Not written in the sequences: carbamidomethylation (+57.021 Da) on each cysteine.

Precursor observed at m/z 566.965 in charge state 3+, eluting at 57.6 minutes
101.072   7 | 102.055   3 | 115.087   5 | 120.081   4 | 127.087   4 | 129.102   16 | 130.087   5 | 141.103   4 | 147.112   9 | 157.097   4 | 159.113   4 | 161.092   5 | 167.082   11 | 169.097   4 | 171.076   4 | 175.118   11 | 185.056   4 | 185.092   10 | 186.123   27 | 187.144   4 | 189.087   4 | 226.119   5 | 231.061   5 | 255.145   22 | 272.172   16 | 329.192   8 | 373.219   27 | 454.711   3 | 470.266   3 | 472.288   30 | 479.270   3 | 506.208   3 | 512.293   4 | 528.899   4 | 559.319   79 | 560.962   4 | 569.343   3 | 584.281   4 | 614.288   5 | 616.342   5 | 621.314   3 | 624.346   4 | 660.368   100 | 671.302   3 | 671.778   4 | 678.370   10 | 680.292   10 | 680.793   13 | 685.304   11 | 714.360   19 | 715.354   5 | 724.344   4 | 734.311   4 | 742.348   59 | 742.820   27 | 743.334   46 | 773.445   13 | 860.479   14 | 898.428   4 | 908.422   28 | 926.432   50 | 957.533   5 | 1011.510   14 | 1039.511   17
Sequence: DDINRGAPSITSVTPR
Match confidence: high
Modified residues: none; Calculated mass: 1697.8697 Da; Bond coverage: 13 of 15; Protein's organism: Homo sapiens; Precursor neutral mass: 1697.873 Da
Assigned peaks: 141.103 = AP-CO internal; 157.097 = PS-CO internal; 161.092 = TS-CO internal; 167.082 = PS-H2O internal; 169.097 = AP internal; 171.076 = TS-H2O internal; 175.118 = y1; 185.092 = PS internal; 189.087 = TS internal; 226.119 = GAP internal; 231.061 = b2; 255.145 = y2-NH3; 272.172 = y2; 373.219 = y3; 454.711 = b9-H2O++; 470.266 = y9-H2O++; 472.288 = y4; 479.270 = y9++; 559.319 = y5; 560.962 = parent-H2O+++; 614.288 = b5; 660.368 = y6; 671.302 = b6; 678.370 = y13++; 714.360 = b14++; 724.344 = b7-H2O; 742.348 = b7; 773.445 = y7; 860.479 = y8; 908.422 = b9-H2O; 926.432 = b9; 957.533 = y9; 1039.511 = b10

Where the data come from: Sample organism: Homo sapiens. Sample details: method: Q Exactive, LC-MS/MS. The proteins had been digested by trypsin. The peptide ions were fragmented by HCD.